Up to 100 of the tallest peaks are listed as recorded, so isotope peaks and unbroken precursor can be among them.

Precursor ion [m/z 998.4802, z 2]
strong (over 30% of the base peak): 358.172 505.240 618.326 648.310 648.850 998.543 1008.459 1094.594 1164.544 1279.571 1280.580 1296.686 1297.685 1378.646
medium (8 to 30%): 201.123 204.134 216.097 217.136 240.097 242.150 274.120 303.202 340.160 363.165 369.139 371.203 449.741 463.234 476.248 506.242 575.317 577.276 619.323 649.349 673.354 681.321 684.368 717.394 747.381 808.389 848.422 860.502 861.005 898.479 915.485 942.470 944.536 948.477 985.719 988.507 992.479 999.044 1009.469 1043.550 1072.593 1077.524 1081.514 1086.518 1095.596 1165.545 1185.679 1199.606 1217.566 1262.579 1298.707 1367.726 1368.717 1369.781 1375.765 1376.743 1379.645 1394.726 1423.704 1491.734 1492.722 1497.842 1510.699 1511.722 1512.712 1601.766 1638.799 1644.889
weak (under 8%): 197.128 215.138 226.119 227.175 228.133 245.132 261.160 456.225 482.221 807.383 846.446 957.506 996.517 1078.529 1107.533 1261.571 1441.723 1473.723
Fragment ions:
* 204.134 = y2 +GK
* 303.202 = y3 +V
* 463.234 = y4 +C[+57.0215]
* 577.276 = y5 +N
* 648.310 = y6 +A
* 747.381 = y7 +V
* 848.422 = y8 +T
* 1008.459 = y9 +C[+57.0215]
* 1107.533 = y10 +V
* 1164.544 = y11 +G
* 1279.571 = y12 +D
* 1378.646 = y13 +V
* 1491.734 = y14 +L
* 1638.799 = y15 +F
* 358.172 = b3 +[+43.0058]-VSQ
* 505.240 = b4 +F
* 618.326 = b5 +L
* 717.394 = b6 +V
* 988.507 = b9 +DGV
* 1261.571 = y12-18
* 681.321 = y13-17^2+
* 1473.723 = y14-18
* 340.160 = b3-18
* 201.123 = int. TV
* 216.097 = int. SQ
* 261.160 = int. FL
* 363.165 = int. SQF
* 476.248 = int. SQFL
* 506.242 = b4 iso1
* 619.323 = b5 iso1
* 1009.469 = y9 iso1
* 1165.545 = y11 iso1
* 1280.580 = y12 iso1
* 1379.645 = y13 iso1
Sequences that fit:
1. [+43.0058]-VSQFLVDGVC[+57.0215]TVANC[+57.0215]VGK, 0.99
Modified residues: carbamylation on the N-terminus, carbamidomethylation on C10 and carbamidomethylation on C15
Molecular formula: C84H138N24O28S2
Calculated mass: 1994.9554 Da
Precursor mass error: -4.8 ppm
Matched intensity: 51%
Source protein: Spartin (SPART, Q8N0X7)
Location: 490-507
Taxon: Homo sapiens
Observed mass: 1994.946 Da
Residues the ladder does not order: V1-Q3, G17-K18

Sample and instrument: The sample is from Homo sapiens. Sample details: material: cell lysate tryptic digest; method: 1D RP UHPLC-MS/MS, 240 min gradient. Digest: trypsin. Ion dissociation was performed by HCD.